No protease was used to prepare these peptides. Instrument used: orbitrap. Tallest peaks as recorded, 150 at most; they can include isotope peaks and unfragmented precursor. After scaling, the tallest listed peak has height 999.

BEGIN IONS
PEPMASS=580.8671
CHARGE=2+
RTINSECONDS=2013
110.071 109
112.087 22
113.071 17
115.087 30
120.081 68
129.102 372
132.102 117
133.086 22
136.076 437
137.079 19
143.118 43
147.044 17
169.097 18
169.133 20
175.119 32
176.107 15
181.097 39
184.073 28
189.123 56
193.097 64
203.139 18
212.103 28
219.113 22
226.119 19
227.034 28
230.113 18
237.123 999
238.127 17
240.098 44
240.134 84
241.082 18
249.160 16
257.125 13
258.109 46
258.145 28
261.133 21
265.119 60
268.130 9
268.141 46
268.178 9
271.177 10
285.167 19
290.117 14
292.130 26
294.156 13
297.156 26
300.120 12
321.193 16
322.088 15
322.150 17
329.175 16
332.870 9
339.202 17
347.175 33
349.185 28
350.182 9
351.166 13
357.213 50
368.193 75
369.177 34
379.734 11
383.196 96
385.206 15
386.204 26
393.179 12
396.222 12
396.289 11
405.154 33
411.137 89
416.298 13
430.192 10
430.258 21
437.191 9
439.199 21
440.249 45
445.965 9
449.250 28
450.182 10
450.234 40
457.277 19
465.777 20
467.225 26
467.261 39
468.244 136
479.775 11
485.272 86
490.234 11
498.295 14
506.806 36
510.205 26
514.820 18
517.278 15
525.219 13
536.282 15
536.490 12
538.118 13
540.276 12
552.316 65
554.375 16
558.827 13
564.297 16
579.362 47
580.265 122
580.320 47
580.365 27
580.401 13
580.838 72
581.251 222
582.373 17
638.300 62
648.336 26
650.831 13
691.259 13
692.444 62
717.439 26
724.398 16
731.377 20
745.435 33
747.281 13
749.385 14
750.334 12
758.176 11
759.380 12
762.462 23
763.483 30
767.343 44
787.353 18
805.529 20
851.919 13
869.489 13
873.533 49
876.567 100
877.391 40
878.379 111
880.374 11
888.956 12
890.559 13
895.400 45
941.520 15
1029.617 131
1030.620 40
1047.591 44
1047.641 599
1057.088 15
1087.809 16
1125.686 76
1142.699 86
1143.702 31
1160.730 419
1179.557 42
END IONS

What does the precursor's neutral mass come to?
The expression (m/z − 1.00728) × 2 evaluates to 1159.720 Da.

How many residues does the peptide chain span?
9 residues.

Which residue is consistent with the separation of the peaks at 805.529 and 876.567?
Taking the difference yields 71.038, in agreement with alanine (A), residue mass 71.037.

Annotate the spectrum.
132.102,y1 +L
416.298,y3 +KR
692.444,y5 +LY
805.529,y6 +I
876.567,y7 +A
285.167,b2 +QR
745.435,b6
873.533,b7 +K
271.177,y2-NH3
268.141,b2-NH3
506.806,b8-NH3(2+)
717.439,a6
1160.730,prec
112.087,imm(R-NH3)
136.076,imm(Y)
137.079,imm(Y)+i

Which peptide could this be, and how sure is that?
1) QRAILYKRL [firm]

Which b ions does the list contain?
b2, b6 and b7.

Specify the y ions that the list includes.
y1, y3, y5, y6 and y7.